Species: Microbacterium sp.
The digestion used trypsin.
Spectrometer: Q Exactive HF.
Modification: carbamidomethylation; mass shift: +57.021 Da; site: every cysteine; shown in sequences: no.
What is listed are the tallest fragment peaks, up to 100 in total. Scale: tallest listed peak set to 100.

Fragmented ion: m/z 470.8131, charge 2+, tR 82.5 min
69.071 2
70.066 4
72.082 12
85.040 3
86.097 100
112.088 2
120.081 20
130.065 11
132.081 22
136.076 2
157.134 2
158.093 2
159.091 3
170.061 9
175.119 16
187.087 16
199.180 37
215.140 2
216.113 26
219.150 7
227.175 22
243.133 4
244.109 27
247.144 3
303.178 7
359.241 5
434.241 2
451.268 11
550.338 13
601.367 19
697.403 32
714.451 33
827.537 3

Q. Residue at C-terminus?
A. Arginine (R)

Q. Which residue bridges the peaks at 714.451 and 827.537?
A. With a residue mass of 113.084, leucine or isoleucine (L/I) matches the gap of 113.086.

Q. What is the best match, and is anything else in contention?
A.
1. ILLEILAR: 0.95

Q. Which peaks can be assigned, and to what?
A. 86.097 (Imm-L/I); 199.180 (a2); 714.451 (y6); 227.175 (b2); 601.367 (y5); 175.119 (y1); 359.241 (y3); 243.133 (int. LE); 827.537 (y7); 158.093 (y1-NH3); 215.140 (int. LE-CO); 112.088 (Imm-R-NH3)

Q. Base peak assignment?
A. m/z: 86.097 | Ion: Imm-L/I | Description: the immonium ion of leucine or isoleucine

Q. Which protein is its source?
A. Glycosyl transferase family 2 (RSA3_07765, A0A147F8M0, Microbacterium testaceum), residues 184 to 191; the same sequence is also encoded elsewhere (other genes: 7).

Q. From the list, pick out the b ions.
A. b2.